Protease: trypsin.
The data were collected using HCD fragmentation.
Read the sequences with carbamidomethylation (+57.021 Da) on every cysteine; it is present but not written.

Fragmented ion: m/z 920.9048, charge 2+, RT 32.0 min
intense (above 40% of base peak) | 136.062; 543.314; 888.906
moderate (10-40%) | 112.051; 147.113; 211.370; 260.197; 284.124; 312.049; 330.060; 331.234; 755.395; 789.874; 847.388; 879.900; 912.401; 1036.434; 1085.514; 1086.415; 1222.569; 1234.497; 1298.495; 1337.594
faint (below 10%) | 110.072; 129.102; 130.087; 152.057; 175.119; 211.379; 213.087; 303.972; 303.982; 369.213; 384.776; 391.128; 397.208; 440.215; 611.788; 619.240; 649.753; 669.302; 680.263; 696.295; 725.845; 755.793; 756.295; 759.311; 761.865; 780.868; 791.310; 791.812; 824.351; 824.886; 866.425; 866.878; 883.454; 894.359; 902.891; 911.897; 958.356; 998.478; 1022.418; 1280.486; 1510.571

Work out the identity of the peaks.
147.113 (y1) | 260.197 (y2) | 331.234 (y3) | 543.314 (y5) | 755.395 (y7) | 883.454 (y8) | 998.478 (y9) | 1085.514 (y10) | 1222.569 (y11) | 611.788 (y11 2+) | 1337.594 (y12) | 669.302 (y12 2+) | 725.845 (y13 2+) | 789.874 (y15 2+) | 847.388 (y16 2+) | 391.128 (b4) | 619.240 (b6) | 756.295 (b7) | 958.356 (b9) | 1086.415 (b10) | 1298.495 (b12) | 649.753 (b12 2+) | 1510.571 (b14) | 755.793 (b14 2+) | 791.310 (b15 2+) | 129.102 (y1-H2O) | 130.087 (y1-NH3) | 866.425 (y8-NH3) | 780.868 (y15-H2O 2+) | 440.215 (b5-CH4SO) | 894.359 (b9-CH4SO) | 1022.418 (b10-CH4SO) | 1234.497 (b12-CH4SO) | 1280.486 (b12-H2O) | 888.906 (p-CH4SO 2+) | 911.897 (p-H2O 2+) | 213.087 (internal PD) | 284.124 (internal PDA) | 397.208 (internal PDAI) | 110.072 (imm. H) | 791.812 (b15 2+ 13C) | 912.401 (p-H2O 2+ 13C)

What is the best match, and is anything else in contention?
M(ox)N(deam)GALDHSDQPDPDAIK, confident

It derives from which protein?
CUGBP Elav-like family member 2 (Celf2, Q9Z0H4), residues 25 to 41.